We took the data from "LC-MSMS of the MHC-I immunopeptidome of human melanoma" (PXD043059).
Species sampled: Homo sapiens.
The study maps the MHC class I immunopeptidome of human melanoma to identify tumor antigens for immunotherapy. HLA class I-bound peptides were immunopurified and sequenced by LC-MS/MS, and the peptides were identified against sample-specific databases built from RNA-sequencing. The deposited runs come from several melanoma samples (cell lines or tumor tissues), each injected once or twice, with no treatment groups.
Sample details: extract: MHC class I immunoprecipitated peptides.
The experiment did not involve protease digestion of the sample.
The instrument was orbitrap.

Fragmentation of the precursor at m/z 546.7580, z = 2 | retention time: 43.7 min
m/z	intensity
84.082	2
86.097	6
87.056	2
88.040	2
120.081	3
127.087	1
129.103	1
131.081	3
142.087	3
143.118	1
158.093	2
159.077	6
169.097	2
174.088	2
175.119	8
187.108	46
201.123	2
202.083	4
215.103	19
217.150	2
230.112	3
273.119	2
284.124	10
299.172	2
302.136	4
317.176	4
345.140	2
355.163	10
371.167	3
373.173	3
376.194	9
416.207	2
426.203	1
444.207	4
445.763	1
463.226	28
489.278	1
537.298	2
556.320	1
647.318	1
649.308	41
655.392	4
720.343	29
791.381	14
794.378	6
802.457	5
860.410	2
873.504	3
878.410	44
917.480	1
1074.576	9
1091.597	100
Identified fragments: 88.04: a1, 131.08: int SA-CO, 158.09: y1-NH3, 159.08: int SA, 175.12: y1, 187.11: a2, 202.08: int GSG, 215.10: b2, 230.11: int SAA, 284.12: b3-H2O, 302.14: b3, 355.16: b4-H2O, 373.17: b4, 376.19: y4, 426.20: b5-H2O, 444.21: b5, 463.23: y5, 649.31: y6, 720.34: y7, 791.38: y8, 860.41: y9-H2O, 878.41: y9
Proposed peptide: DVSAAWSGSGR (99%)
Mods: none
Elemental formula: C45H69N15O17
Theoretical neutral mass: 1091.4996 Da
Explained intensity: 62%
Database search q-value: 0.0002
Observed mass: 1091.501 Da